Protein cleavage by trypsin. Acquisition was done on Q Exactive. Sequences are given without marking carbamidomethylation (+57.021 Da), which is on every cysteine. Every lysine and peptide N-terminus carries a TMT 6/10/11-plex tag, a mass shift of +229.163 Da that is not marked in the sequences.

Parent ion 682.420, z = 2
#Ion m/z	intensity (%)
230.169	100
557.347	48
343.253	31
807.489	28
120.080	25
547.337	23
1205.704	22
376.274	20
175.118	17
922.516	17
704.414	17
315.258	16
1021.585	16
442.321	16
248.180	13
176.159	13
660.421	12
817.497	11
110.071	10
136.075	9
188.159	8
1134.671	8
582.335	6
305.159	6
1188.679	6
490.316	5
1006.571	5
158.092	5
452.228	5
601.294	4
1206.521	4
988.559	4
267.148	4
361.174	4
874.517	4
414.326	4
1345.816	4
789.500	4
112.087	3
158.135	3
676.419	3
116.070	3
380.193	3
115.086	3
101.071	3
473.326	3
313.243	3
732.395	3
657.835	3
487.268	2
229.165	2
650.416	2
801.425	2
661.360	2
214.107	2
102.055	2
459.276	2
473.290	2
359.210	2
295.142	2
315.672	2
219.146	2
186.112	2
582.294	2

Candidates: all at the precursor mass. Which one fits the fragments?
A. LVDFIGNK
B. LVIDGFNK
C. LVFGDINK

A.

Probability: 99%
Peak labels:
  120.08 imm F
  230.17 whole tag
  315.26 a1
  343.25 b1
  376.27 y1
  414.33 a2
  442.32 b2
  473.29 y2-NH3
  490.32 y2
  547.34 y3
  557.35 b3
  660.42 y4
  676.42 a4
  704.41 b4
  789.50 a5
  807.49 y5
  817.50 b5
  874.52 b6
  922.52 y6
  988.56 b7
  1021.59 y7